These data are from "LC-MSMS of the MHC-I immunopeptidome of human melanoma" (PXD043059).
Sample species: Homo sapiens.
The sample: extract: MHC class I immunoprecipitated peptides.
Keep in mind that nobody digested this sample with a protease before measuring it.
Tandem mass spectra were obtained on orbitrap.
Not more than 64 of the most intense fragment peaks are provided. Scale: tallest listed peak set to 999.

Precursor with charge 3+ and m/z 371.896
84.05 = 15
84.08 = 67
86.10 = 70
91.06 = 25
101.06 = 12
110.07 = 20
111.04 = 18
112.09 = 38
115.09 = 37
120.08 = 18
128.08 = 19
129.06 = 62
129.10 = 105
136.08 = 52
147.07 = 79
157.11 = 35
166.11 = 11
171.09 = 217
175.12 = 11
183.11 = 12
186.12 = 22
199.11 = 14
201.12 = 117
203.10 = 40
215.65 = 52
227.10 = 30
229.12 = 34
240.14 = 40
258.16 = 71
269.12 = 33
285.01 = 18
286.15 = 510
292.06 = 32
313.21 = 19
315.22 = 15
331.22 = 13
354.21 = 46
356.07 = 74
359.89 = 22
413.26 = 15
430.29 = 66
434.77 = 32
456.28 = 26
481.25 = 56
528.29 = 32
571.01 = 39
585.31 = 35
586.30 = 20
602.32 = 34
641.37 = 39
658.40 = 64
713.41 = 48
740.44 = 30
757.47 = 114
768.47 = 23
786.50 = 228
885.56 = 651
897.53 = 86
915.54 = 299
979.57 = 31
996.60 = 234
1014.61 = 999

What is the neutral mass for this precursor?
In daltons, 1112.666, from (m/z − 1.00728) × 3.

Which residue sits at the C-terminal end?
Valine, i.e. V.

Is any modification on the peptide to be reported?
No, nothing to report.

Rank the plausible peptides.
VEKVLDRRV
Estimated probability: 0.99

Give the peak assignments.
ion	m/z
y3	430.29
y3++	215.65
y5	658.40
y6	757.47
y7	885.56
y8	1014.61
b2	229.12
b4	456.28
b8	996.60
y3-NH3	413.26
y4-NH3	528.29
y5-NH3	641.37
y6-NH3	740.44
y7-NH3++	434.77
b8-NH3	979.57
a2	201.12
RR internal	313.21
immonium E-H2O	84.05
immonium K-NH3	84.08
immonium L/I	86.10
immonium R-NH3	112.09